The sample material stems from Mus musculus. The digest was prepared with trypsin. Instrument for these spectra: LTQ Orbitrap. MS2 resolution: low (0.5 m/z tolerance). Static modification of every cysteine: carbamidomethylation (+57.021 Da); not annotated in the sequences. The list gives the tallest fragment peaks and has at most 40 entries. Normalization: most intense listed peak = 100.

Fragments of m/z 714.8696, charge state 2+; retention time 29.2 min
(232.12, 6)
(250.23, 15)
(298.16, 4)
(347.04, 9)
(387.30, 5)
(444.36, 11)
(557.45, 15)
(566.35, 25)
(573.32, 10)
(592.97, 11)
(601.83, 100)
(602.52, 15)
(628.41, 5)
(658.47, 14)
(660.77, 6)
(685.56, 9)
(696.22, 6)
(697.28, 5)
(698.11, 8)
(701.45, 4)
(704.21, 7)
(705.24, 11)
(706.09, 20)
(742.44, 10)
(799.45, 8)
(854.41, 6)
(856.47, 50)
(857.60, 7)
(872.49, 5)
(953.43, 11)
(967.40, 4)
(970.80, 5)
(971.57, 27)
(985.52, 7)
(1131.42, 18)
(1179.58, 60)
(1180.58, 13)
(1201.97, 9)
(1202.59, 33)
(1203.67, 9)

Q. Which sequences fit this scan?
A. IIACDGGGGALGHPK[Label:13C(6)] (near certain)

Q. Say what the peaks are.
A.
ion	m/z
y2 +PK[Label:13C(6)]	250.23
y3 +H	387.30
y4 +G	444.36
y5 +L	557.45
y6 +A	628.41
y7 +G	685.56
y8 +G	742.44
y9 +G	799.45
y10 +G	856.47
y11 +D	971.57
y12 +C	1131.42
y12++	566.35
y13 +A	1202.59
y13++	601.83
y14++ +I	658.47
b3 +IIA	298.16
b5 +CD	573.32
b10	872.49
b11 +L	985.52
b13 +GH	1179.58
y2-H2O	232.12
y11-H2O	953.43
y13-H2O++	592.97
b10-H2O	854.41
b11-H2O	967.40
prec-H2O++	706.09
y10 isotope	857.60
b13 isotope	1180.58
y13 isotope	1203.67

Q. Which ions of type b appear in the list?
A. b3, b5, b10, b11 and b13.